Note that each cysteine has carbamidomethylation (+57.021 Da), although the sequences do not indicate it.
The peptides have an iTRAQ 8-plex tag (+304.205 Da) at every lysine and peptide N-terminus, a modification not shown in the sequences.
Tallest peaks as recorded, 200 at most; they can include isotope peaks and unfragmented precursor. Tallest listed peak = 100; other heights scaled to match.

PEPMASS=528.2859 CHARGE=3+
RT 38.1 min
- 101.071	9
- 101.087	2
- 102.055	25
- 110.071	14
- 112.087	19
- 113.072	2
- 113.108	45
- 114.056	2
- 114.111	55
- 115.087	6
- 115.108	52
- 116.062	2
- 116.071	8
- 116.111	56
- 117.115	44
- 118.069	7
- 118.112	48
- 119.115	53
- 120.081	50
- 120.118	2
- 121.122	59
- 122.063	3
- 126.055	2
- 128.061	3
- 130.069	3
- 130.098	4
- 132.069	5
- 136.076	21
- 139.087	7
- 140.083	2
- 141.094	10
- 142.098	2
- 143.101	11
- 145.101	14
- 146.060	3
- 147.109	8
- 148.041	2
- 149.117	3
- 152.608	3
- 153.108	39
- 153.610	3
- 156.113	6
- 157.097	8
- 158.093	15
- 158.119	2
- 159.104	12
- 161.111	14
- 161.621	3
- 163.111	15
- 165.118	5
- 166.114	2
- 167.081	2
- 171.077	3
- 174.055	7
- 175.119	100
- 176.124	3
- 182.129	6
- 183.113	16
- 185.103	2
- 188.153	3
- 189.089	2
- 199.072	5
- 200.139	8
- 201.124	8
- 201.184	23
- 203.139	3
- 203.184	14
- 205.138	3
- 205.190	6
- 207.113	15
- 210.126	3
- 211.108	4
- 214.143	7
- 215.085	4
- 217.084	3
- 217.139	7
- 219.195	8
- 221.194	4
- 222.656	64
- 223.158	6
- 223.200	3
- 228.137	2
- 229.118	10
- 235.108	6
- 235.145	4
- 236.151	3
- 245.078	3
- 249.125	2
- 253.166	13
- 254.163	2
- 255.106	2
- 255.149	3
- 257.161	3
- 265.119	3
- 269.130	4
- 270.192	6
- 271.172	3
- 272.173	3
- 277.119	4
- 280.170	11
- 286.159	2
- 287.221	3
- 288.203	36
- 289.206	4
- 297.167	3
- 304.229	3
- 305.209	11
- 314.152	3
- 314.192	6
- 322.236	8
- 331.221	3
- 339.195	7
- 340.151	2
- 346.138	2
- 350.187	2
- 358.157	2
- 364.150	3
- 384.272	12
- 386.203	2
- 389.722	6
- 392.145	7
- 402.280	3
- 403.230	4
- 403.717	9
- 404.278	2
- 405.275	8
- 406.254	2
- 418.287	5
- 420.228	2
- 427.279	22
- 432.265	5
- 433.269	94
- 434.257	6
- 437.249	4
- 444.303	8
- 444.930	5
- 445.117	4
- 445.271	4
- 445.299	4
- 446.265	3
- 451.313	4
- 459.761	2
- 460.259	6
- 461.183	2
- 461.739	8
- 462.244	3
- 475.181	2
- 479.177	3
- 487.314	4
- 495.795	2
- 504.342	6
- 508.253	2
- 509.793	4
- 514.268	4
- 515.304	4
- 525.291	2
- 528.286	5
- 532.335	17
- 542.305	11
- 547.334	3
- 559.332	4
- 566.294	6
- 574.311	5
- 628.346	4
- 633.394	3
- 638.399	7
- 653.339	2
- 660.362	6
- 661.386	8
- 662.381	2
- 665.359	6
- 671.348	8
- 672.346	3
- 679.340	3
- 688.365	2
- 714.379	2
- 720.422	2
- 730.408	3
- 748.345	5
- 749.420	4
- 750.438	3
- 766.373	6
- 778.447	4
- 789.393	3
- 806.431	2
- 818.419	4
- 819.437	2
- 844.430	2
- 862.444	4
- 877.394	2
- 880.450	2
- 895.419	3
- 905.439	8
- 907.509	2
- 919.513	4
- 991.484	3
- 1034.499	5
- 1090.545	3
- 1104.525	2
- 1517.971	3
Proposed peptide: QVESFEDLRR (0.99)
Mass error: -3.7 ppm | Intensity explained: 53% | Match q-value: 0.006 | Measured neutral mass: 1581.836 Da | Residues whose order the peaks leave open: S4-F5
Marked peaks: 175.119 y1 | 433.269 b1 | 222.656 y3²⁺ | 121.122 tag reporter | 116.111 tag reporter | 114.111 tag reporter | 119.115 tag reporter | 115.108 tag reporter | 118.112 tag reporter | 113.108 tag reporter | 117.115 tag reporter | 102.055 imm. E | 427.279 y3-NH3 | 112.087 imm. R-NH3 | 532.335 b2 | 158.093 y1-NH3 | 305.209 tag ion | 542.305 y4-NH3 | 280.170 y4²⁺ | 101.071 imm. Q | 405.275 a1 | 444.303 y3 | 461.739 y7²⁺ | 905.439 y7-NH3 | 661.386 b3 | 671.348 y5-NH3 | 392.145 FED internal | 214.143 y3-NH3²⁺ | 314.192 y2-NH3 | 223.158 y3²⁺ isotope | 504.342 a2 | 1034.499 y8-NH3 | 528.286 parent³⁺ | 514.268 EDLR internal | 515.304 b2-NH3 | 818.419 y6-NH3 | 559.332 y4 | 672.346 y5-NH3 isotope | 364.150 ESF internal | 730.408 b4-H2O | 479.177 SFED internal | 176.124 y1 isotope | 633.394 a3 | 331.221 y2 | 462.244 y7²⁺ isotope | 166.114 y2²⁺ | 120.118 tag reporter | 662.381 b3 isotope | 358.157 EDL internal | 688.365 y5 | 340.151 EDL-H2O internal | 346.138 ESF-H2O internal

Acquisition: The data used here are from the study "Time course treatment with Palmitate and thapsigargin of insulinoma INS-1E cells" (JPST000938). Biological source: Rattus rattus. Recorded for this sample: material: INS-1E insulinoma cells; strain: INS-1E. Digestion protease: trypsin. The spectra come from LTQ Orbitrap Velos, and fragmentation was by HCD.